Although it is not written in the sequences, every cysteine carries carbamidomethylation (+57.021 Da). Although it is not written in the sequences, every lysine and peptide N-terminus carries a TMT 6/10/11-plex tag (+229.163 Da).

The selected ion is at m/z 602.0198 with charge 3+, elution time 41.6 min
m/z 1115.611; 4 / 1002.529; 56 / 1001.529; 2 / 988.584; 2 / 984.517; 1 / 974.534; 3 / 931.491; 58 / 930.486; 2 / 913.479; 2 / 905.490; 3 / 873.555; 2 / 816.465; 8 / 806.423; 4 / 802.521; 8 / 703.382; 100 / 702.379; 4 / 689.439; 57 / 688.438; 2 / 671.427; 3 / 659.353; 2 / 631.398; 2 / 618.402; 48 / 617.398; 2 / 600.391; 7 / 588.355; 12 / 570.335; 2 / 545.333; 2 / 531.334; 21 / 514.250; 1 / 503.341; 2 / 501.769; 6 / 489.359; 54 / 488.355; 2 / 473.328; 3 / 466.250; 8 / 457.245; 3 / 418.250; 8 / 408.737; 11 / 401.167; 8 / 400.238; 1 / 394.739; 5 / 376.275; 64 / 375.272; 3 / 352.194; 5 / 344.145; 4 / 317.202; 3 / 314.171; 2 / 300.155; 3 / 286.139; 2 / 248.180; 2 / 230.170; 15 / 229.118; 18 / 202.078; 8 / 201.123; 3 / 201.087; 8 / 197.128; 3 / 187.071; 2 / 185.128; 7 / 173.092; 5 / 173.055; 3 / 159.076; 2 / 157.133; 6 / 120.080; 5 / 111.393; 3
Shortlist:
1. STLGDIDALAELK (almost certain)
Formula: C74[13C]8H140N16[15N]2O26 | Theoretical neutral mass: 1803.0395 Da | Precursor error: -1.1 ppm | Cleavages seen: 12 of 12 | Neutral mass: 1803.038 Da | Stretches of unproven order: none
Fragment assignments:
- internal-AL-CO, 157.133
- internal-DA-CO, 159.076
- internal-GD, 173.055
- internal-AE-CO, 173.092
- internal-AL, 185.128
- internal-DA, 187.071
- internal-AE, 201.087
- internal-DI-CO, 201.123
- internal-DI, 229.118
- intact tag, 230.170
- internal-LGD, 286.139
- internal-IDA, 300.155
- internal-LAE, 314.171
- b1, 317.202
- internal-DID, 344.145
- y1, 376.275
- b2-H2O, 400.238
- internal-GDID, 401.167
- b2, 418.250
- y2, 489.359
- a3, 503.341
- b3, 531.334
- b4, 588.355
- y3-H2O, 600.391
- y3, 618.402
- y4-H2O, 671.427
- y4, 689.439
- b5, 703.382
- y5, 802.521
- b6, 816.465
- y6, 873.555
- b7-H2O, 913.479
- b7, 931.491
- a8, 974.534
- b8-H2O, 984.517
- y7, 988.584
- b8, 1002.529
- b9, 1115.611

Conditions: The analysed material came from Chryseobacterium sp. P567. Sample details: strain: WX1; material: cells; time: 24 h; medium: doxycycline degradation medium. Digestion protease: trypsin. The fragmentation method was HCD, and the measurements were made on Orbitrap Exploris 480.